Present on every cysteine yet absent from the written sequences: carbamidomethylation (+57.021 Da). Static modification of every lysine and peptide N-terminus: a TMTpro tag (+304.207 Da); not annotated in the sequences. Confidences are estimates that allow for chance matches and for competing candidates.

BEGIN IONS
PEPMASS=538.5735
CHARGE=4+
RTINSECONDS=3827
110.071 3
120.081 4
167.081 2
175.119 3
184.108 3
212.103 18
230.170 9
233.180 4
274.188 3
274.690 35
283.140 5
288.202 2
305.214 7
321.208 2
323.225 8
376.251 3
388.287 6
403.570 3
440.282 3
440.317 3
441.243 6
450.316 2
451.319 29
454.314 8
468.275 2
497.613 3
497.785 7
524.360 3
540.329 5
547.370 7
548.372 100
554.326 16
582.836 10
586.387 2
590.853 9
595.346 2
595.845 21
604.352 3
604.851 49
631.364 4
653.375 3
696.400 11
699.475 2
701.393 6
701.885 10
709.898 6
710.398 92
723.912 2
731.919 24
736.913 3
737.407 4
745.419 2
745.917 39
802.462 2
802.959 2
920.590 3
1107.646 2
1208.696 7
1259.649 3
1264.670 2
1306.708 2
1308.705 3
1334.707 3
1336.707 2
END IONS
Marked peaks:
| m/z | ion |
|---|---|
| 548.372 | y2 |
| 710.398 | b9++ |
| 604.851 | b7++ |
| 745.917 | b10++ |
| 274.690 | y2++ |
| 451.319 | y1 |
| 595.845 | b7-H2O++ |
| 212.103 | int(PN) |
| 554.326 | b6++ |
| 701.885 | b9-NH3++ |
| 305.214 | whole tag |
| 1208.696 | b7 |
| 497.785 | b5++ |
| 441.243 | b4++ |
| 701.393 | b9-H2O++ |
| 283.140 | int(PNA) |
| 737.407 | b10-NH3++ |
| 184.108 | int(PN-CO) |
| 653.375 | b8++ |
| 736.913 | b10-H2O++ |
| 802.959 | b11++ isotope |
| 1107.646 | b6 |
| 802.462 | b11++ |
Candidates, best first:
* QRYEILTPNAIPK	near certain
Modified residues: only the fixed ones
Molecular formula: C86[13C]14H165N21[15N]4O26
Monoisotopic mass: 2150.2709 Da
Error: -2.8 ppm
Matched intensity: 72%
Bond coverage: 9 of 12
Precursor neutral mass: 2150.265 Da

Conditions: Source species: Homo sapiens. Proteolytic enzyme: trypsin. Instrument and fragmentation method: Orbitrap Exploris 480, HCD.